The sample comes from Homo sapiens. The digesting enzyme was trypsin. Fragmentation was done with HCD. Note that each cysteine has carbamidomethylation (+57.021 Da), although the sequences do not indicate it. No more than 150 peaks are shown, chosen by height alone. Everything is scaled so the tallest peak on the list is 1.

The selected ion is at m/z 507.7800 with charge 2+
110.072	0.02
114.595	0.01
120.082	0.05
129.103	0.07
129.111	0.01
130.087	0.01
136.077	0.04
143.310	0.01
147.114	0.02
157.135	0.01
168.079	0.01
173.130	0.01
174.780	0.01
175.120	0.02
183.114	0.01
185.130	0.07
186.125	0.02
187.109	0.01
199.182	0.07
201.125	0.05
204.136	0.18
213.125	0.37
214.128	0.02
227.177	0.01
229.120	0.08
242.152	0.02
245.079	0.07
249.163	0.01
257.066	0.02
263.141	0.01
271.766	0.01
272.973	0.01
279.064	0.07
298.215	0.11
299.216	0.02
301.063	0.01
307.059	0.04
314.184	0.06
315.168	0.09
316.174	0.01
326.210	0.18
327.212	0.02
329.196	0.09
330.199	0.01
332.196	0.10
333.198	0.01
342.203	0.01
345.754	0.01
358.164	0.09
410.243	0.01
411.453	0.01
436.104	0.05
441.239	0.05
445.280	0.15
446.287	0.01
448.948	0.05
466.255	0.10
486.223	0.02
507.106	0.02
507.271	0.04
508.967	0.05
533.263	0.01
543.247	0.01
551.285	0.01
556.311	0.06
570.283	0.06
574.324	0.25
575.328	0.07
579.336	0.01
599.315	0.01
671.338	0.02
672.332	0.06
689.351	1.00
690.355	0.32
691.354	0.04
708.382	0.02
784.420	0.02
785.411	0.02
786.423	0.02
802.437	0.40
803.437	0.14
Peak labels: 147.114 -> y1 +K, 204.136 -> y2 +G, 332.196 -> y3 +Q, 445.280 -> y4 +L, 574.324 -> y5 +E, 689.351 -> y6 +D, 802.437 -> y7 +I, 213.125 -> b2 +[Acetyl]-GI, 326.210 -> b3 +I, 441.239 -> b4 +D, 570.283 -> b5 +E, 129.103 -> y1-18, 130.087 -> y1-17, 186.125 -> y2-18, 187.109 -> y2-17, 314.184 -> y3-18, 315.168 -> y3-17, 556.311 -> y5-18, 671.338 -> y6-18, 672.332 -> y6-17, 784.420 -> y7-18, 785.411 -> y7-17, 185.130 -> a2, 298.215 -> a3, 199.182 -> int. II-28, 201.125 -> int. ID-28, 227.177 -> int. II, 229.120 -> int. ID, 242.152 -> int. LQ, 245.079 -> int. DE, 342.203 -> int. IID, 358.164 -> int. IDE, 486.223 -> int. DELQ, 214.128 -> b2 iso1, 299.216 -> a3 iso1, 316.174 -> y3-17 iso1, 327.212 -> b3 iso1, 333.198 -> y3 iso1, 446.287 -> y4 iso1, 575.328 -> y5 iso1, 690.355 -> y6 iso1, 691.354 -> y6 iso2, 803.437 -> y7 iso1
Peptide matches:
* [Acetyl]-GIIDELQGK 99%
Modifications: acetylation on the N-terminus
Calculated monoisotopic mass: 1013.5393 Da
Error: +6.0 ppm
Explained intensity: 83%
Bond coverage: 7 of 8
Residues the ladder does not order: G1-I2